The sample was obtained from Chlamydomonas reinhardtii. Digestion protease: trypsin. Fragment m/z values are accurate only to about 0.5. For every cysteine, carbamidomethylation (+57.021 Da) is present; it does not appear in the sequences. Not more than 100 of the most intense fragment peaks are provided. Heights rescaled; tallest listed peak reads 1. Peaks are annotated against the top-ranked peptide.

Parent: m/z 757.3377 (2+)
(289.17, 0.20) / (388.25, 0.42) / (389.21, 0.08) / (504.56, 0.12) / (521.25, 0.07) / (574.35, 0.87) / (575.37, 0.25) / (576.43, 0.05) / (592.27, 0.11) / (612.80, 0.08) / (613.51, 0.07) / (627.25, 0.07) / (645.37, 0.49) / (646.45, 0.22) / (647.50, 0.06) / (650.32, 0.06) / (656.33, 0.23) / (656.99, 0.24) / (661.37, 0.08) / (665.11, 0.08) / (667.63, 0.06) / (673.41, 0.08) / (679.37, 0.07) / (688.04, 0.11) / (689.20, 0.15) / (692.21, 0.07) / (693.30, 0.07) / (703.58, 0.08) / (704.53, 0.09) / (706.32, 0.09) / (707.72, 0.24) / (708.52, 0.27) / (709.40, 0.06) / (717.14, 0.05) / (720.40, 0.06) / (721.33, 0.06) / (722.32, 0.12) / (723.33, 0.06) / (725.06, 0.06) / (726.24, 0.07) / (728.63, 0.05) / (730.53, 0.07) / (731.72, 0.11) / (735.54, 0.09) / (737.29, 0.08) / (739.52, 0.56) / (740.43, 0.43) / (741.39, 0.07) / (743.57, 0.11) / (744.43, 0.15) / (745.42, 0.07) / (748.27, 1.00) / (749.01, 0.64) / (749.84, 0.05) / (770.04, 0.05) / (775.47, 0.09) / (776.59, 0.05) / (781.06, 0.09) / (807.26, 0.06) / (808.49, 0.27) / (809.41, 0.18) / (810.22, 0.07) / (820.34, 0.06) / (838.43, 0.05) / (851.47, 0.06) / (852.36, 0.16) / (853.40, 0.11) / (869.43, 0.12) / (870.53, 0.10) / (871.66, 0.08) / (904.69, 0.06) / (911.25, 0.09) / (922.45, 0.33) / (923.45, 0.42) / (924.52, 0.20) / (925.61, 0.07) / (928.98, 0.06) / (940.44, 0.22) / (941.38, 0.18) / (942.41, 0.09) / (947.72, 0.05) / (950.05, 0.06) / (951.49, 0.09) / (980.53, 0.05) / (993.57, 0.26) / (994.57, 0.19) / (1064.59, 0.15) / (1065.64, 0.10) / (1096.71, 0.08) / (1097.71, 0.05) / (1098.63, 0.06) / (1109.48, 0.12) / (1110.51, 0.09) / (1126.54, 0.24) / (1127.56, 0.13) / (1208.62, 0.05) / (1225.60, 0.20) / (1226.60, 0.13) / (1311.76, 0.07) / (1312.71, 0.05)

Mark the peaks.
289.17 = y2 +NR, 388.25 = y3 +V, 574.35 = y4 +W, 645.37 = y5 +A, 808.49 = y6 +Y, 922.45 = y7 +N, 993.57 = y8 +A, 1064.59 = y9 +A, 612.80 = y10^2+ +C, 656.33 = y11^2+ +S, 521.25 = b5, 592.27 = b6 +A, 706.32 = b7 +N, 869.43 = b8 +Y, 940.44 = b9 +A, 1126.54 = b10 +W, 1225.60 = b11 +V, 689.20 = b7-17, 851.47 = b8-18, 852.36 = b8-17, 1109.48 = b10-17, 1208.62 = b11-17, 748.27 = p-18^2+, 389.21 = y3 isotope, 575.37 = y4 isotope, 646.45 = y5 isotope, 809.41 = y6 isotope, 994.57 = y8 isotope, 1065.64 = y9 isotope, 1110.51 = b10-17 isotope, 1127.56 = b10 isotope, 1226.60 = b11 isotope

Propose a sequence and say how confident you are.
{"AMSCAANYAWVNR": 0.99}

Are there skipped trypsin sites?
No.

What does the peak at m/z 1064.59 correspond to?
m/z 1064.59 is identified as y9, representing the last 9 residues (AANYAWVNR), charge 1+.